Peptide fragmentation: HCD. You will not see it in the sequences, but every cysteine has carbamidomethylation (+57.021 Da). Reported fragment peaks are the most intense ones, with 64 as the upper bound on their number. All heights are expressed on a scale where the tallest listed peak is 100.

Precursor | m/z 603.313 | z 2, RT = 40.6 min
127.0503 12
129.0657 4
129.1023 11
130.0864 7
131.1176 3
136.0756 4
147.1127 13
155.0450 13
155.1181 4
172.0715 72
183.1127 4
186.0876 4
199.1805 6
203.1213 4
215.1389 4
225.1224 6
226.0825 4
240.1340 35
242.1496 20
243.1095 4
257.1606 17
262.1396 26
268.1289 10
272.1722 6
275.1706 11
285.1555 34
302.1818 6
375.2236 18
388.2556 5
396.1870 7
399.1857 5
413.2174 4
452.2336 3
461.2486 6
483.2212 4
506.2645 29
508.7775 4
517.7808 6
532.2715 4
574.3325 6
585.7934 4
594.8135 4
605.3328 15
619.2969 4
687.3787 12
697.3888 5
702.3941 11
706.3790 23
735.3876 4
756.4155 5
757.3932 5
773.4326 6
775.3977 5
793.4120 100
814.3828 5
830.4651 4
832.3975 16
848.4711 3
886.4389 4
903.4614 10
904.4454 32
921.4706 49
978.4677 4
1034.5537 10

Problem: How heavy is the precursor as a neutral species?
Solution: M = (m/z − 1.00728) × 2 = 1204.611 Da.

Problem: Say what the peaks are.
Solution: y1-H2O = 129.10, y1-NH3 = 130.09, y1 = 147.11, b2-NH3 = 155.05, b2 = 172.07, int(IQ) = 242.15, a3 = 257.16, y2 = 262.14, b3-NH3 = 268.13, b3 = 285.16, y3 = 375.22, b4-NH3 = 396.19, b4 = 413.22, y8-H2O++ = 452.23, b5-NH3 = 483.22, y4 = 506.26, y9-H2O++ = 508.78, y9++ = 517.78, y5 = 605.33, y6 = 706.38, y7-H2O = 775.40, y7 = 793.41, b8-NH3 = 814.38, y8-H2O = 903.46, y8-NH3 = 904.45, y8 = 921.47, y9 = 1034.55

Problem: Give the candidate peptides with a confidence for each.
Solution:
  GNIQSTVMLDK (prob. 99%)

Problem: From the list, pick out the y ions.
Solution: y1, y2, y3, y4, y5, y6, y7, y8 and y9.

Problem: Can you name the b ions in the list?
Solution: b2, b3 and b4.

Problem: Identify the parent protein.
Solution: Signal transducer and activator of transcription 1-alpha/beta (STAT1, P42224), residues 128 to 138.

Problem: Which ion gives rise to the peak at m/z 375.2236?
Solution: m/z 375.2236 is identified as y3, representing the last 3 residues (LDK), charge 1+.